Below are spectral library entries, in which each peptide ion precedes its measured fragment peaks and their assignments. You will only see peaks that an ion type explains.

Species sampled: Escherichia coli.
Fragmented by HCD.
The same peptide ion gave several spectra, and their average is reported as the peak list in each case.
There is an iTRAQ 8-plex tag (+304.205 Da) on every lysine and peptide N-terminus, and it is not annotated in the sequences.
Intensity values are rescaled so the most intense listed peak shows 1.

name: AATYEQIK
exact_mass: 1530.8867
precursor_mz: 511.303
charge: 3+
mzs: [101.07,102.06,136.08,237.12,240.10,258.11,265.12,293.12,305.21,376.25,419.29,447.29,451.32,520.34,530.33,548.34,564.40,675.44,683.41,692.47,693.38,711.40,840.44,968.50]
intensities: [0.14,0.23,1.00,0.06,0.08,0.03,0.06,0.07,0.11,0.34,0.05,0.28,0.61,0.04,0.31,0.30,0.17,0.06,0.05,0.03,0.05,0.13,0.11,0.07]
ann: ["immonium Q","immonium E","immonium Y","internal TY-28","internal EQ-18","internal EQ","internal TY","internal YE","intact tag","b1","a2","b2","y1","a3","b3-18","b3","y2","y3-17","a4","y3","b4-18","b4","b5","b6"]
Confidence: 0.99

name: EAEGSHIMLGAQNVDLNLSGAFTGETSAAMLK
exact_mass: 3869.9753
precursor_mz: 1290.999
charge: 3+
mzs: [101.07,110.07,228.14,243.11,305.21,371.17,434.25,449.22,451.32,458.23,505.29,514.77,564.40,580.29,634.33,636.83,665.35,691.35,695.44,700.86,764.89,766.48,778.39,821.91,871.45,887.46,915.45,920.45,924.54,928.96,985.50,1025.60,1028.54,1042.52,1159.57,1211.66,1272.66,1312.70,1329.68,1400.71,1459.77,1587.82]
intensities: [0.06,0.44,0.07,0.07,0.25,0.06,0.44,0.06,1.00,0.67,0.17,0.47,0.44,0.36,0.26,0.20,0.29,0.10,0.35,0.23,0.26,0.27,0.31,0.37,0.28,0.11,0.71,0.13,0.15,0.55,0.13,0.18,0.64,0.23,0.46,0.32,0.41,0.29,0.11,0.14,0.20,0.23]
ann: ["immonium Q","immonium H","internal LN","internal QN","intact tag","internal GAQN","b1","b6-18^2+","y1","b6^2+","b2","b7^2+","y2","b8^2+","b3","b9^2+","b10^2+","b4","y3","b11^2+","b12^2+","y4","b5","b13^2+","b14^2+","a6","b6","b15-17^2+","y6","b15^2+","b16^2+","y7","b7","b17^2+","b8","y9","b9","y10","b10","b11","y11","y13"]
Confidence: 0.99

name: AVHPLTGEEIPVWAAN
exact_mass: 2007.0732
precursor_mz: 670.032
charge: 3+
mzs: [102.06,110.07,133.06,159.09,169.13,187.07,197.13,204.10,230.13,258.13,259.09,305.21,306.69,376.25,383.21,411.76,475.32,555.32,584.39,612.38,619.84,627.30,667.38,676.38,1238.68,1351.76]
intensities: [0.13,0.74,0.36,1.00,0.27,0.12,0.17,0.15,0.07,0.10,0.07,0.09,0.07,0.14,0.06,0.08,0.18,0.20,0.06,0.25,0.81,0.06,0.07,0.33,0.06,0.07]
ann: ["immonium E","immonium H","y1","immonium W","internal PV-28","y2-17","internal PV","y2","internal WA-28","internal WA","internal EE","intact tag","b3^2+","b1","internal PVW","b5^2+","b2","b8^2+","a3","b3","b9^2+","internal PLTGEE","b10-18^2+","b10^2+","b9","b10"]
Confidence: 0.99